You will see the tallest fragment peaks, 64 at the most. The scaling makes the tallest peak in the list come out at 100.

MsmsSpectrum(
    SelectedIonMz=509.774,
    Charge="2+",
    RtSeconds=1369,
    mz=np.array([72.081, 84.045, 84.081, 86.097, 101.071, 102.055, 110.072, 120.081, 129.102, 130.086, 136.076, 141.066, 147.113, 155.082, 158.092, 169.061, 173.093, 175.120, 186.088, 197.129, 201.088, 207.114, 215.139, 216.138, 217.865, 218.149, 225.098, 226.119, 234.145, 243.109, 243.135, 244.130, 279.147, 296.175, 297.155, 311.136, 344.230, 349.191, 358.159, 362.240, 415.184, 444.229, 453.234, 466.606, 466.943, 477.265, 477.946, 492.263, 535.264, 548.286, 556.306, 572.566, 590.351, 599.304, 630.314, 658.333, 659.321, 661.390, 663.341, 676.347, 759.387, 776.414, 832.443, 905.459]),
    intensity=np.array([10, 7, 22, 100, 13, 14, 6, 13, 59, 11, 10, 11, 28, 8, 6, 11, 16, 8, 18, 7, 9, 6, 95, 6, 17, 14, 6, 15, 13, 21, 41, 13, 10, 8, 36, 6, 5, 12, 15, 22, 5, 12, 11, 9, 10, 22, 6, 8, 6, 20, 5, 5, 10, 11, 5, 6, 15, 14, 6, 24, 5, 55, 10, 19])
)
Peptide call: LEDALDKSK (99%)
Explained intensity: 58%
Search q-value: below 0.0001
Organism: Mus musculus
Measured neutral mass: 1017.533 Da
Peak annotations:
ion	m/z
imm(E-H2O)	84.045
imm(K-NH3)	84.081
imm(L/I)	86.097
imm(E)	102.055
y1-H2O+	129.102
y1-NH3+	130.086
y1+	147.113
a2+	215.139
y2-H2O+	216.138
y2+	234.145
b2+	243.135
internal-DK	244.130
y3-H2O+	344.230
b3+	358.159
y3+	362.240
internal-DALD	415.184
y8-H2O++	444.229
y8++	453.234
y4+	477.265
y5+	590.351
y6+	661.390
y7-NH3+	759.387
y7+	776.414
y8+	905.459
Probable second peptide in the scan: ANGVQAQMAK, 2+, precursor 509.26. Ions: b2+ 186.088, y2+ 218.149, b3+ 243.109, y3+ 349.191, y5+ 548.286, y6+ 676.347

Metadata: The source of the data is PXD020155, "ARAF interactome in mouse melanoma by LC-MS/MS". The sample under study is from Mus musculus. Conditions of this sample: strain: NRAS-mutated mouse melanoma cells; material: cultured melanoma cells; medium: HAM F-12 with 10% fetal bovine serum; extract: anti-ARAF immunoprecipitation, on-bead tryptic digest. The proteins were cleaved with trypsin. Data were collected with HCD fragmentation on Q Exactive HF-X.